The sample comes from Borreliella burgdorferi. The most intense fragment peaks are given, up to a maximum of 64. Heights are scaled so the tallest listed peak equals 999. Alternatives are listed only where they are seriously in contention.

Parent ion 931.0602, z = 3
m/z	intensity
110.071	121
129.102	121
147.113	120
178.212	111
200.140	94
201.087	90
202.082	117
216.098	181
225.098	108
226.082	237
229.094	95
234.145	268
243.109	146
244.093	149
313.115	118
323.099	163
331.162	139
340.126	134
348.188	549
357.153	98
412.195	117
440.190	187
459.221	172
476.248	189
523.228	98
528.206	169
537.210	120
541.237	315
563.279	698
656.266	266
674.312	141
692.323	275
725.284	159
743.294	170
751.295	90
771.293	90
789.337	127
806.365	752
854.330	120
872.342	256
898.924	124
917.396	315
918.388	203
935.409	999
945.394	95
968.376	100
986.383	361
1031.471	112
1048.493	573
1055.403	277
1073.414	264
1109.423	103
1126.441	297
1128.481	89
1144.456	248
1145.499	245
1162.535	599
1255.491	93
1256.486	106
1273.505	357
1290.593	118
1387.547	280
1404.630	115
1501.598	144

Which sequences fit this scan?
TNSHTN[Deamidated]SENSAENNQNLENESQNSK, probability 0.99

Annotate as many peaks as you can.
y8 (935.409); y7 (806.365); y5 (563.279); y10 (1162.535); y9 (1048.493); y3 (348.188); b9 (986.383); b12 (1273.505); b5 (541.237); y8-H2O (917.396); b11-H2O (1126.441); b13 (1387.547); b10-H2O (1055.403); y6 (692.323); y2 (234.145); b6 (656.266); b10 (1073.414); b8 (872.342); b11 (1144.456); y10-NH3 (1145.499); internal-EN-H2O (226.082); y8-NH3 (918.388); y4 (476.248); b4 (440.190); b2 (216.098); y4-NH3 (459.221); b7 (743.294); b10-H2O++ (528.206); b7-H2O (725.284); internal-EN (244.093); internal-NQ (243.109); y6-H2O (674.312); y3-NH3 (331.162); y7-NH3 (789.337); y1-H2O (129.102); immonium H (110.071); b8-H2O (854.330); y1 (147.113); b10++ (537.210); y11 (1290.593); a4 (412.195); internal-NS (202.082); y12 (1404.630); y9-NH3 (1031.471); internal-SH (225.098); b12-H2O isotope (1256.486); b9-H2O (968.376); b5-H2O (523.228); internal-NNQ (357.153); internal-NN (229.094); b12-H2O (1255.491); internal-AE (201.087); b14++ (751.295)

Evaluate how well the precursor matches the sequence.
The error is +1.0 ppm relative to the theoretical m/z of 931.0593.

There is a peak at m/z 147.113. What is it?
m/z 147.113 corresponds to y1, i.e. the last residue (K), charge 1+.

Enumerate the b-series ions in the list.
b2, b4, b5, b6, b7, b8, b9, b10, b11, b12, b13 and b14.